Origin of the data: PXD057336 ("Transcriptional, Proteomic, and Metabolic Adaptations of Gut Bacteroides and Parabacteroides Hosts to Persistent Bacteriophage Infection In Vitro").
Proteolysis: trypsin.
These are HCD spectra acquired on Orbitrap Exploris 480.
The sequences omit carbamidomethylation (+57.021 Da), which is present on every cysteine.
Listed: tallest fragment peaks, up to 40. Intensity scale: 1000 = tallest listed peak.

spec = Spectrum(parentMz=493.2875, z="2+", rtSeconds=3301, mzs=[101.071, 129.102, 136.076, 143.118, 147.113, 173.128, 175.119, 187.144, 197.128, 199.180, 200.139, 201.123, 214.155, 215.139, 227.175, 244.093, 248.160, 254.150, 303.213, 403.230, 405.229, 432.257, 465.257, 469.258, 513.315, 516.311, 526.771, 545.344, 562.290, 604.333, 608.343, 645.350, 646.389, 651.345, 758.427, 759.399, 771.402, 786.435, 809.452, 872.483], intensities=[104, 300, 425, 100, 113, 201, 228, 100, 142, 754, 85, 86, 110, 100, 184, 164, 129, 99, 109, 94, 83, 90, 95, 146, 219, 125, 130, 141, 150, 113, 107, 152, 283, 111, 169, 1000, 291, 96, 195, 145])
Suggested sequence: LINEIVER
Certainty: firm
PTMs: none
Elemental formula: C43H76N12O14
Mass error: +0.1 ppm
Bond coverage: 6 of 7
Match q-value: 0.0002
Order not fixed by the main ion series: V6-E7
Assignments: y1 at 175.119; a2 at 199.180; b2 at 227.175; y3 at 403.230; y4 at 516.311; y5 at 645.350; y6 at 759.399; y7 at 872.483